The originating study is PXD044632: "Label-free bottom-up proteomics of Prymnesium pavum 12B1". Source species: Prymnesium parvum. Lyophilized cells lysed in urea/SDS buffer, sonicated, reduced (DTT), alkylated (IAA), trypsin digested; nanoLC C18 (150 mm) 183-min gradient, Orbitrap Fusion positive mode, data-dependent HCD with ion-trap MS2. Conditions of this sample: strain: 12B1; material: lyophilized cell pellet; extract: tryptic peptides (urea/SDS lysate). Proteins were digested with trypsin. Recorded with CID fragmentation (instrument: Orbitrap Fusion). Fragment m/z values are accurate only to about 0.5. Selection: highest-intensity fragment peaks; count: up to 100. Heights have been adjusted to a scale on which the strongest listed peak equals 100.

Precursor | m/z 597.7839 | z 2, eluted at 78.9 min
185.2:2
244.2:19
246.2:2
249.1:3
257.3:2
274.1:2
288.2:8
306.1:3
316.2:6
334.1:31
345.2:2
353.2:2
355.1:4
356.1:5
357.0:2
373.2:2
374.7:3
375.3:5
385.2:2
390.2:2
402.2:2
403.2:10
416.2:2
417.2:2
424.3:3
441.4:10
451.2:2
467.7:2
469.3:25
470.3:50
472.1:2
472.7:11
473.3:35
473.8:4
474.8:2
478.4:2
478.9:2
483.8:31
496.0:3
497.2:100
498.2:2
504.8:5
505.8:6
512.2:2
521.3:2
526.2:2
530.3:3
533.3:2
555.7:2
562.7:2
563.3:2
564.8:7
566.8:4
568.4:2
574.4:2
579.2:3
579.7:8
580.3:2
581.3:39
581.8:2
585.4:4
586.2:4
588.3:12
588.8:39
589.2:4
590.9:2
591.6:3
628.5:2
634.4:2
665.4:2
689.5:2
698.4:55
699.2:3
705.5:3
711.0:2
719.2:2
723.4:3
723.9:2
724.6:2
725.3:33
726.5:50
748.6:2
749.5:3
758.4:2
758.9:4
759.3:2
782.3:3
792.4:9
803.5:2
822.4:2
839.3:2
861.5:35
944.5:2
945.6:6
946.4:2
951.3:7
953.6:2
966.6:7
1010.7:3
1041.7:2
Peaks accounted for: y(2) +PK = 244.2; y(3) +E = 373.2; y(4) +P = 470.3; y(6) +VE = 698.4; y(7) +Y = 861.5; y(8)(2+) +F = 504.8; b(3) +(+27.99)-GTF = 334.1; b(4) +Y = 497.2; b(6) +VE = 725.3; b(8) +PE = 951.3; y(3)-18 = 355.1; y(3)-17 = 356.1; b(3)-18 = 316.2; a(3) = 306.1; a(4) = 469.3; parent-18(2+) = 588.8; b(4) 13C = 498.2
Possible sequences:
* (+27.99)-GTFYVEPEPK [good]
Modifications: formylation on the N-terminus
Formula: C56H79N11O18
Protein: 60S ribosomal protein L7 (AB1Y20_013660, A0AB34IG56)
Species: Prymnesium parvum
Stretches of unproven order: G1-T2, V5-E6, P9-K10